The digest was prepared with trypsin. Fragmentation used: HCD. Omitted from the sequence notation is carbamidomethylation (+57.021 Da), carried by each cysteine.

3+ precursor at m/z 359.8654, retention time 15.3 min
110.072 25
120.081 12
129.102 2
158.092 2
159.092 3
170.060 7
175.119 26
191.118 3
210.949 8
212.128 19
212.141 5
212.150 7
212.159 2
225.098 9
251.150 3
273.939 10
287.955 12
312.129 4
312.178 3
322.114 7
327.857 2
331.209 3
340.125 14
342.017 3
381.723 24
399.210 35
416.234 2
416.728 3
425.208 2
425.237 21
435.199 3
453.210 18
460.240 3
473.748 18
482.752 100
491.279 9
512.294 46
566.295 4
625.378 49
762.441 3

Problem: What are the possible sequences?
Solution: LN(+0.98)SHLLSHR
ID confidence: confident, 99%

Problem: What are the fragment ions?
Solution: 110.072 is immonium H; 158.092 is y1-NH3; 175.119 is y1; 225.098 is int. SH; 251.150 is int. HL; 312.178 is y2; 322.114 is int. N(+0.98)SH-H2O; 340.125 is int. N(+0.98)SH; 381.723 is y6++; 399.210 is y3; 416.234 is y7-H2O++; 416.728 is y7-NH3++; 425.237 is y7++; 435.199 is b4-H2O; 453.210 is b4; 473.748 is y8-H2O++; 482.752 is y8++; 512.294 is y4; 566.295 is b5; 625.378 is y5; 762.441 is y6

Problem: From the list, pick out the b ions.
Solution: b4 and b5.

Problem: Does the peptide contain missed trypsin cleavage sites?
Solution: Count: 0.